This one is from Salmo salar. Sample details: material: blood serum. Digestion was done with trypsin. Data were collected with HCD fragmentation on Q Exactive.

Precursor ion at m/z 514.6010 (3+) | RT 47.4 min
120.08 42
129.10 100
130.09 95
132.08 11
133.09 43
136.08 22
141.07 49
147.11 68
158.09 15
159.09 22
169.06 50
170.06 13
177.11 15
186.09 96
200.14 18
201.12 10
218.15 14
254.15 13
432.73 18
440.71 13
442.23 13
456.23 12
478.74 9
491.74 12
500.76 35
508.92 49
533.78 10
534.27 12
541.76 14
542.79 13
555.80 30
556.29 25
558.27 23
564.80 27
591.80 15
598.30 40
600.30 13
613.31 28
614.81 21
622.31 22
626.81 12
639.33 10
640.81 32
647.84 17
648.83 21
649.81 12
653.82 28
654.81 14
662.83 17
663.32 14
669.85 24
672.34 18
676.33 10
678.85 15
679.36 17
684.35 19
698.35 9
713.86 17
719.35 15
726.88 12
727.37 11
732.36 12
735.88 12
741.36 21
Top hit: ANLDFVPLTTLTAK, carrying a calcium ion in place of two protons (+37.947 Da) at an undetermined site (prob. 40%)
What each peak is: 147.11 (y1); 218.15 (y2); 622.31 (y11^2); 678.85 (y12^2); 735.88 (y13^2); 186.09 (b2); 129.10 (y1-H2O); 130.09 (y1-NH3); 200.14 (y2-H2O); 201.12 (y2-NH3); 613.31 (y11-H2O^2); 669.85 (y12-H2O^2); 726.88 (y13-H2O^2); 727.37 (y13-NH3^2); 169.06 (b2-NH3); 158.09 (a2); 508.92 (precursor-NH3^3); 120.08 (imm F); 679.36 (y12^2 13C)